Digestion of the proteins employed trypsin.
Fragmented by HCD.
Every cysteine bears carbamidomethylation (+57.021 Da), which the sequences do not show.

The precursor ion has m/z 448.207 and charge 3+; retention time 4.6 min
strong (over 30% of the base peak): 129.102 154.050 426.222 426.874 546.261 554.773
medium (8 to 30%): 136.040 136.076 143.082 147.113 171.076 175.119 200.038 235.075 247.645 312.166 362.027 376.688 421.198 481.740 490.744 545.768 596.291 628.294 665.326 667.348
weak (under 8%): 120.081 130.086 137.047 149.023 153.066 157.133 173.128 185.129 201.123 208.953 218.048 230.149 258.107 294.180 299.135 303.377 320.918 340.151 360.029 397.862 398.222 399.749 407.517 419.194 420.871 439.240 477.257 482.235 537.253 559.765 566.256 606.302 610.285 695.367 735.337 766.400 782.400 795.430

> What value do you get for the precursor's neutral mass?
Taking the proton mass 1.00728 off the m/z and then multiplying by 3 gives 1341.599 Da.

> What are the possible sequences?
1) SM[Oxidation]QEVEEYRR [high]

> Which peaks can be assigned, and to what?
136.076 -> Y immonium | 171.076 -> b2-CH4SO | 175.119 -> y1 | 235.075 -> b2 | 247.645 -> y3^2+ | 258.107 -> int(QE) | 299.135 -> b3-CH4SO | 312.166 -> y4^2+ | 376.688 -> y5^2+ | 419.194 -> y9^3+ | 426.222 -> y6^2+ | 426.874 -> prec-CH4SO^3+ | 477.257 -> y3-NH3 | 481.740 -> y7-H2O^2+ | 482.235 -> y7-NH3^2+ | 490.744 -> y7^2+ | 545.768 -> y8-H2O^2+ | 546.261 -> y8-NH3^2+ | 554.773 -> y8^2+ | 596.291 -> y9-CH4SO^2+ | 606.302 -> y4-NH3 | 628.294 -> y9^2+ | 735.337 -> y5-NH3